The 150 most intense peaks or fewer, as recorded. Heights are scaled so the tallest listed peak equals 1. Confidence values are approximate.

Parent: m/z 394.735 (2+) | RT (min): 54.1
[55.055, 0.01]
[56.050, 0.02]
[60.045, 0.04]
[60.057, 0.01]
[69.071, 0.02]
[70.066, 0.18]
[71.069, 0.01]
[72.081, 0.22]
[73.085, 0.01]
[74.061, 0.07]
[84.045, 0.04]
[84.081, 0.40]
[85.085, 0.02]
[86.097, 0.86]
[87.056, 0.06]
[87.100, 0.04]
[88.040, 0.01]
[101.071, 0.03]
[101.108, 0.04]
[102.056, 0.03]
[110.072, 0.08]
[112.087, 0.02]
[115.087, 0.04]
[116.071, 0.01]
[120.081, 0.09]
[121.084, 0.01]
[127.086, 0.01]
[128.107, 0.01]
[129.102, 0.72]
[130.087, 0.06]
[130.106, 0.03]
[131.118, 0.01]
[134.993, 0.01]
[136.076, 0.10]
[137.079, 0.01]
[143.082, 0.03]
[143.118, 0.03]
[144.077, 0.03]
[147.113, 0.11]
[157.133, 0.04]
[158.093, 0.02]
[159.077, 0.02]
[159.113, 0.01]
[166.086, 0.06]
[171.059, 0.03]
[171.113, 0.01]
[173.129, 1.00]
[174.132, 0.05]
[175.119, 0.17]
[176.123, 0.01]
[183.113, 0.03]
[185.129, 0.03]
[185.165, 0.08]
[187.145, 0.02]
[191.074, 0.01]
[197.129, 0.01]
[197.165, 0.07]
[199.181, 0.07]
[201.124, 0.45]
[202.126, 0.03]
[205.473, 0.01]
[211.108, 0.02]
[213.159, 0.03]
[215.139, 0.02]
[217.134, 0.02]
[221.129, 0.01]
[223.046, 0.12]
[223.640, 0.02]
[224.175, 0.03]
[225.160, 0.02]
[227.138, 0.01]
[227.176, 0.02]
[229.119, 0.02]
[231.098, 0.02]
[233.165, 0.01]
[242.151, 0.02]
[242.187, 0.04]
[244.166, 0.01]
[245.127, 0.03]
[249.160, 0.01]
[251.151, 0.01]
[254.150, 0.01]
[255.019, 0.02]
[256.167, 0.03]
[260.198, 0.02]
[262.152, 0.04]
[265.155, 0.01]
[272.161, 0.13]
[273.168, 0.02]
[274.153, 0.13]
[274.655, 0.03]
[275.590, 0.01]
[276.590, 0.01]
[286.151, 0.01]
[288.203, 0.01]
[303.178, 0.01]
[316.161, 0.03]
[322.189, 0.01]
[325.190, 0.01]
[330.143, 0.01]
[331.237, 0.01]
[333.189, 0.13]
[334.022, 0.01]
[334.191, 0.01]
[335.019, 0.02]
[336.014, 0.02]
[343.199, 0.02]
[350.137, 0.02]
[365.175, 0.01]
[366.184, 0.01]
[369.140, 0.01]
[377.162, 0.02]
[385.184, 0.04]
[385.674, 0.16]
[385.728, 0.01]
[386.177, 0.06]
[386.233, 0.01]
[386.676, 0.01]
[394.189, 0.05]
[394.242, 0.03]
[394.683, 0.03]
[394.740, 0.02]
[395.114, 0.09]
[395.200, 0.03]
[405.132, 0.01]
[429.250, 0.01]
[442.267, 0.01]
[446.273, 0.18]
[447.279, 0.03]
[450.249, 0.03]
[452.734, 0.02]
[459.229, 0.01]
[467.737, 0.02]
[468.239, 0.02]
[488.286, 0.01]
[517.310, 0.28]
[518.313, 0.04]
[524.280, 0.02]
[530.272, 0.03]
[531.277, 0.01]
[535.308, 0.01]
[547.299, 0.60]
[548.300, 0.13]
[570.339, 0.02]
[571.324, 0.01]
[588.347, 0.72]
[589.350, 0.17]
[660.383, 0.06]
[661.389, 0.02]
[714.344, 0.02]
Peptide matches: {"SLAALASR": "very strong"}
Mods: none
Elemental formula: C33H61N11O11
Calculated mass: 787.4552 Da
Intensity explained: 48%
Bond coverage: 6 of 7
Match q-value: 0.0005
Observed mass: 787.455 Da
Residues the ladder does not order: S1-L2
Matched peaks: 60.045 (a1), 86.097 (Imm-L/I), 87.100 (Imm-L/I isotope), 112.087 (Imm-R-NH3), 115.087 (internal-AA-CO), 143.082 (internal-AA), 157.133 (internal-LA-CO), 158.093 (y1-NH3), 159.077 (internal-AS), 173.129 (a2), 174.132 (a2 isotope), 175.119 (y1), 176.123 (y1 isotope), 183.113 (b2-H2O), 185.129 (internal-LA), 201.124 (b2), 202.126 (b2 isotope), 223.640 (y4++), 244.166 (a3), 245.127 (y2-NH3), 254.150 (b3-H2O), 256.167 (internal-LAA), 262.152 (y2), 272.161 (b3), 316.161 (y3-NH3), 325.190 (b4-H2O), 333.189 (y3), 334.191 (y3 isotope), 343.199 (b4), 385.728 (parent-H2O++), 429.250 (y4-NH3), 446.273 (y4), 447.279 (y4 isotope), 517.310 (y5), 518.313 (y5 isotope), 570.339 (y6-H2O), 571.324 (y6-NH3), 588.347 (y6), 589.350 (y6 isotope)

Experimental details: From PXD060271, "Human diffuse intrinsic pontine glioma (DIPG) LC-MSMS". The material is from Homo sapiens. Protein digestion was performed with trypsin. Acquisition details: instrument Q Exactive HF, fragmentation HCD.